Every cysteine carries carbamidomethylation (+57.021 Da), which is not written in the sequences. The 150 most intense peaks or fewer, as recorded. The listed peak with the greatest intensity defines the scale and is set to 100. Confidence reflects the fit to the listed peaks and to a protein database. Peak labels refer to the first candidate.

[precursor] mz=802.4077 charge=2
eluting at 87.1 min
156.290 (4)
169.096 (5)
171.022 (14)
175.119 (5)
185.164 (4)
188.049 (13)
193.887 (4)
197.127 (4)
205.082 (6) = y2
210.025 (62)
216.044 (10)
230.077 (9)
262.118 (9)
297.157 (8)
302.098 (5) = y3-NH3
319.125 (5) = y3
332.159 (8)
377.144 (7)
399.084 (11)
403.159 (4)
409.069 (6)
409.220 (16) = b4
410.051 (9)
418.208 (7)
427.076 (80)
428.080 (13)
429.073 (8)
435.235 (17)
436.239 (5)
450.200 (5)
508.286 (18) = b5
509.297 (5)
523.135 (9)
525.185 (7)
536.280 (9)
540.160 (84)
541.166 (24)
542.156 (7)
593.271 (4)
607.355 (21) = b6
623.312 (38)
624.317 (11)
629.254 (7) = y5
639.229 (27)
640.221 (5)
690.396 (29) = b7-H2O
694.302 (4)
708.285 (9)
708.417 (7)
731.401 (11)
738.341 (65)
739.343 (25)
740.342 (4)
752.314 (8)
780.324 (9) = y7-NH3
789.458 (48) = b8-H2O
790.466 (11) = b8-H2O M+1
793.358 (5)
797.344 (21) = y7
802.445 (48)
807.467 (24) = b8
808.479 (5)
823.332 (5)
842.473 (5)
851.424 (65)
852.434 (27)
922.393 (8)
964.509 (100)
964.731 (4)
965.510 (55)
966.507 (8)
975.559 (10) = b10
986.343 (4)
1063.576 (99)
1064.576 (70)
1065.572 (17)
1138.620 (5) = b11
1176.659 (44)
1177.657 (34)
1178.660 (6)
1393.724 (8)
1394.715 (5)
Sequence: VTHAVVTVPAYFNDA, 99%
PTMs: none; Calculated mass: 1602.8042 Da; Matched intensity: 15%; Backbone bonds with an ion: 8 of 14; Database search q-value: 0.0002; Precursor neutral mass: 1602.801 Da; Termini: one end was not made by the enzyme

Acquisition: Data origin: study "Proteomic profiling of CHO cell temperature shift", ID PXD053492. The material is from Cricetulus griseus. Conditions of this sample: strain: CHO-K1 (monoclonal antibody producing); material: cells; medium: SFM-II; treatment: temperature shift to 31 °C. Proteolytic enzyme: trypsin. Instrument = Orbitrap Eclipse; fragmentation = HCD.